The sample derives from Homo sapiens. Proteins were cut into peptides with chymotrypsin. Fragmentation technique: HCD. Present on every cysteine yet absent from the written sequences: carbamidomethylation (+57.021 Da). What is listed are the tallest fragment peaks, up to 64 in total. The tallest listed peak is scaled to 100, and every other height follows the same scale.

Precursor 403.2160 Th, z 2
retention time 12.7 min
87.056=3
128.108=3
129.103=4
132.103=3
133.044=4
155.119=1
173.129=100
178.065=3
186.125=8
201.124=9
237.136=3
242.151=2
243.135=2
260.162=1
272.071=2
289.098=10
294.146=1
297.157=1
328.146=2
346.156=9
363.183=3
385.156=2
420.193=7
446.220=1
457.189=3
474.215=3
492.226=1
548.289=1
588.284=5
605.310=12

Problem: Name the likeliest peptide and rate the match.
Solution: SLGKCQL - confident, 99%

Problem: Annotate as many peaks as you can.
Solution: 132.103 is y1, 260.162 is y2, 420.193 is y3, 548.289 is y4, 605.310 is y5, 201.124 is b2, 242.151 is y2-H2O, 243.135 is y2-NH3, 588.284 is y5-NH3, 173.129 is a2, 186.125 is int GK, 289.098 is int CQ, 346.156 is int GKC, 474.215 is int GKCQ, 133.044 is Imm-C(cam)

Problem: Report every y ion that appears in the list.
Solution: y1, y2, y3, y4 and y5.

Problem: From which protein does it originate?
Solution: Uromodulin (UMOD, P07911), residues 343 to 349.

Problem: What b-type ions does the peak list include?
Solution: b2.

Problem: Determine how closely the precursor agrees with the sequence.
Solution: By calculation the m/z is 403.2155, which means an error of +1.3 ppm.